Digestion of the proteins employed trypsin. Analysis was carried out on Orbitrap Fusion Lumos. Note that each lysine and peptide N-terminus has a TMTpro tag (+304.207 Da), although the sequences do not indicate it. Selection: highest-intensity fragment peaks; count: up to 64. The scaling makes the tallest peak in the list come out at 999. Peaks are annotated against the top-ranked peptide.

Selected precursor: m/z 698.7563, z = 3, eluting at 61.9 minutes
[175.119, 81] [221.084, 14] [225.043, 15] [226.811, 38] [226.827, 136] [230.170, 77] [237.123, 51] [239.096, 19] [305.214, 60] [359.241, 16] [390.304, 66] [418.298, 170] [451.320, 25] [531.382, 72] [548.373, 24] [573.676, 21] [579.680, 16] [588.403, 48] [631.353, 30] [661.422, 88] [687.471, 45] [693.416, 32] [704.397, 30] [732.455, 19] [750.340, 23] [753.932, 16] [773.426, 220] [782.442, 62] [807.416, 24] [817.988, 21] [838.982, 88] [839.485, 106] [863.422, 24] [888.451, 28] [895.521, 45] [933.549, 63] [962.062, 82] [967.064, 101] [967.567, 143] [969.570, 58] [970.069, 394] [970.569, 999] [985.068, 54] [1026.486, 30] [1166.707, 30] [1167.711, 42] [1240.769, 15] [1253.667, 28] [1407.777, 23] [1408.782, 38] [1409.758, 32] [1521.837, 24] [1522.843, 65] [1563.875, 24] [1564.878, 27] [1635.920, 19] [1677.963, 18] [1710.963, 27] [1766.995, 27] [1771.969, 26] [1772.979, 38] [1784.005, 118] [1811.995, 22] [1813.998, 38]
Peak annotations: 175.119 [y1 +R], 359.241 [y3 +AL], 631.353 [y6 +GNT], 773.426 [y8 +AA], 888.451 [y9 +D], 1407.777 [y11 +SK], 704.397 [y11²⁺], 753.932 [y12²⁺ +V], 1563.875 [y13 +G], 782.442 [y13²⁺], 838.982 [y14²⁺ +I], 418.298 [b1 +I], 531.382 [b2 +I], 588.403 [b3 +G], 687.471 [b4 +V], 661.422 [b7²⁺ +SKD], 732.455 [b9²⁺ +AA], 817.988 [b11²⁺ +GN], 895.521 [b13-NH3²⁺], 390.304 [a1], 305.214 [tag ion], 839.485 [y14²⁺ iso1], 1408.782 [y11 iso1], 1564.878 [y13 iso1]
ID: IIGVSKDAAGNTALR (prob. 0.99)
Chemical formula: C79[13C]14H162N22[15N]4O27 | Monoisotopic mass: 2093.2454 Da | Intensity explained: 32% | Cleavages seen: 10 of 14